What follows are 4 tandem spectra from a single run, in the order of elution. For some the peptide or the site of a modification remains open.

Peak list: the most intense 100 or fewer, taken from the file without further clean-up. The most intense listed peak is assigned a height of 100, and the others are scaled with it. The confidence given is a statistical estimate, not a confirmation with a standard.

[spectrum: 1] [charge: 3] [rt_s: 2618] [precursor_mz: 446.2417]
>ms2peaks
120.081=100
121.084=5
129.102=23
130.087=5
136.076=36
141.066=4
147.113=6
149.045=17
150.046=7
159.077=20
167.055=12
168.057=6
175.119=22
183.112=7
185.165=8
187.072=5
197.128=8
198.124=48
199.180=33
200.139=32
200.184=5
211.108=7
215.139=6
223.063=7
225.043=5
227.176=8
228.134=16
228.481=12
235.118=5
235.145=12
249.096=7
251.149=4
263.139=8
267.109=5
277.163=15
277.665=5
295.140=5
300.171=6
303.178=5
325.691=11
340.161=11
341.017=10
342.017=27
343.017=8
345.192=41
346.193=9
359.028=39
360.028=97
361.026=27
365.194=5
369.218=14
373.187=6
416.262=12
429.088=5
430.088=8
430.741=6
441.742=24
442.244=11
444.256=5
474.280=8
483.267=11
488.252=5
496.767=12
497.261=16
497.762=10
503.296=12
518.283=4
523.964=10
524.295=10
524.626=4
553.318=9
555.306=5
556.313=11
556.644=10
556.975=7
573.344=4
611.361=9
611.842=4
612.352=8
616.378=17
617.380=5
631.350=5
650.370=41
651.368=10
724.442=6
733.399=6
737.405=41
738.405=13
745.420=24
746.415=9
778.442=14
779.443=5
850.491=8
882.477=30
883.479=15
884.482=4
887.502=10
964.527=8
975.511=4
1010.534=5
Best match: DAYVYLKNPPR isolated at M+1 [90%]
Chemical formula: C62H94N16O17; Intensity explained: 10%; Cleavages seen: 7 of 10
What each peak is:
136.076,Y immonium
175.119,y1
159.077,a2
369.218,y3
483.267,y4
887.502,y7
611.361,y5
724.442,y6
444.256,y7²⁺
187.072,b2

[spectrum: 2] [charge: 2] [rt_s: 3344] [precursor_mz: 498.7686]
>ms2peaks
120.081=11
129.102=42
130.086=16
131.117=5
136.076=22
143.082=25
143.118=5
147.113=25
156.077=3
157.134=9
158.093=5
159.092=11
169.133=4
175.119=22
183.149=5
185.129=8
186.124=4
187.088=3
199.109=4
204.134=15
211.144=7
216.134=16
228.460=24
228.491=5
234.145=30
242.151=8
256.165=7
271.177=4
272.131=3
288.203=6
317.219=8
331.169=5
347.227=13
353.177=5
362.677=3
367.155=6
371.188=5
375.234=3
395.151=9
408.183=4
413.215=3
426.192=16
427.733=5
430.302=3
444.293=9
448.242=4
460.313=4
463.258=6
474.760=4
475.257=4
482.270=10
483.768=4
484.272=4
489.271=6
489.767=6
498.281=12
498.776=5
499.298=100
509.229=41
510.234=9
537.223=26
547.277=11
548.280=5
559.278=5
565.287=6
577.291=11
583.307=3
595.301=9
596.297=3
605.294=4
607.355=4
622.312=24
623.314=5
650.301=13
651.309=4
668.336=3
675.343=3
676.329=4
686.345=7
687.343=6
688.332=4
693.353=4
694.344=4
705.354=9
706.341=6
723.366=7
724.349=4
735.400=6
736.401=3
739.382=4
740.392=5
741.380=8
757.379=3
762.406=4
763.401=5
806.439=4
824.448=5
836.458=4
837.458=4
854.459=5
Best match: AALQELLSK with an aluminium ion in place of three protons (+23.958 Da) (unlocalised) [90%]
What each peak is:
129.102,y1-H2O
509.229,a5
234.145,y2
537.223,b5
147.113,y1
143.082,b2
622.312,a6
216.134,y2-H2O
130.086,y1-NH3
347.227,y3
650.301,b6
395.151,internal-LQE[Cation:Al]
510.234,a5 M+1
595.301,y5-H2O
741.380,y6
256.165,b3
723.366,y6-H2O
463.258,y8²⁺
735.400,a7
854.459,y7
371.188,y6²⁺
763.401,b7
623.314,a6 M+1
427.733,y7²⁺
724.349,y6-NH3
836.458,y7-H2O
837.458,y7-H2O M+1
460.313,y4
651.309,b6 M+1
596.297,y5-NH3
362.677,y6-NH3²⁺
736.401,a7 M+1

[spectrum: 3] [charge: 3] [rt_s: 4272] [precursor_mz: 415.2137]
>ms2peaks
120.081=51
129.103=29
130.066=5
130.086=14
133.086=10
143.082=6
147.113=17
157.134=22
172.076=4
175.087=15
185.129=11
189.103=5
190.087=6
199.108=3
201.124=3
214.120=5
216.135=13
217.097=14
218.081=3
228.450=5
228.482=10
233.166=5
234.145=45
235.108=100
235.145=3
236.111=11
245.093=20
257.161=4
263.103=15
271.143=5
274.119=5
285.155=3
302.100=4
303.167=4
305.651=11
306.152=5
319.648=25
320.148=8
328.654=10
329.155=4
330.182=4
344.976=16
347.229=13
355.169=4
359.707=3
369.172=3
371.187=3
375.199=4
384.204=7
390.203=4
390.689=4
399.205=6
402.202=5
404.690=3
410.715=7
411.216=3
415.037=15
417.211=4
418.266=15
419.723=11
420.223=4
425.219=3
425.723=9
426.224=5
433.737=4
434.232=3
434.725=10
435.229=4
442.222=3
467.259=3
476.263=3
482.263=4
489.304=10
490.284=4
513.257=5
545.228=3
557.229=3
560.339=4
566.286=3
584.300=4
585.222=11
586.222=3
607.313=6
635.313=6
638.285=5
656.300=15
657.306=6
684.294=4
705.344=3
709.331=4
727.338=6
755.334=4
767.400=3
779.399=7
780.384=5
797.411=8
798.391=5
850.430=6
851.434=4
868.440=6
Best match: unknown

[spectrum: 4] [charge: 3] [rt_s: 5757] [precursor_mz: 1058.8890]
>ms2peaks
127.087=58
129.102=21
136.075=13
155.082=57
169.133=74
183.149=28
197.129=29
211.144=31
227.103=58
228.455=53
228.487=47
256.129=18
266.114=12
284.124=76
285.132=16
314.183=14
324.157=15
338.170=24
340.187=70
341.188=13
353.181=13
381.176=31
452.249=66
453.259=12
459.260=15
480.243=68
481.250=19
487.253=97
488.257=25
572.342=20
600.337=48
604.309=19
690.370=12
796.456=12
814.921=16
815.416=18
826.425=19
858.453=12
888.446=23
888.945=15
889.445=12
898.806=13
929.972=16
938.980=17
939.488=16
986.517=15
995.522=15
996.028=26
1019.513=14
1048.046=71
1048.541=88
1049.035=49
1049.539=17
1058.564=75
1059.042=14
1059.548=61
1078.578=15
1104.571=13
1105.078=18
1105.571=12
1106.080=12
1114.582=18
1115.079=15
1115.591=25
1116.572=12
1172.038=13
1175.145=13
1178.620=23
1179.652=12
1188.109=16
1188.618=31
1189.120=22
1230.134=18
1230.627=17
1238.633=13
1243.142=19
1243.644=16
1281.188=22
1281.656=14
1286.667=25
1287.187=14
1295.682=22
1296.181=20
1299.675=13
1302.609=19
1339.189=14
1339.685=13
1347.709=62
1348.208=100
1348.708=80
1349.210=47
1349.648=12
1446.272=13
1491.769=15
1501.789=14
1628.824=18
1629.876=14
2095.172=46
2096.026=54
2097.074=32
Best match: GPEPVPLEFIPAQGLLGRPGELCAQHFTLS isolated at M+1 [90%]
Chemical formula: C145H225N37O41S; Intensity explained: 50%; Cleavages seen: 11 of 29
What each peak is:
1348.208,y25²⁺ M+1
487.253,internal-PLEF
1048.541,y20²⁺ M+1
1348.708,y25²⁺ M+2
284.124,b3
1048.046,y20²⁺
340.187,internal-PLE
480.243,b5
452.249,a5
1347.709,y25²⁺
127.087,a2
155.082,b2
1049.035,y20²⁺ M+2
600.337,internal-PLEFI
1349.210,y25²⁺ M+3
381.176,b4
488.257,internal-PLEF M+1
1302.609,y12
604.309,y5
481.250,b5 M+1
1105.078,y21²⁺ M+1
815.416,y15²⁺ M+1
256.129,a3
1628.824,y15
1049.539,y20²⁺ M+3
814.921,y15²⁺
324.157,internal-PEP
1339.189,y25-NH3²⁺
1019.513,y9
1501.789,y28-NH3²⁺
341.188,internal-PLE M+1
1339.685,y25-NH3²⁺ M+1
1104.571,y21²⁺
353.181,a4
1105.571,y21²⁺ M+2
1106.080,y21²⁺ M+3
690.370,b7
266.114,b3-H2O

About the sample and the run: Organism(s): Homo sapiens. Sample conditions: strain: HEK-293T; material: nuclear extract; extract: mNeonGreen-Trap immunoprecipitation. Protease: trypsin. MS/MS on Orbitrap Exploris 480, fragmentation by HCD.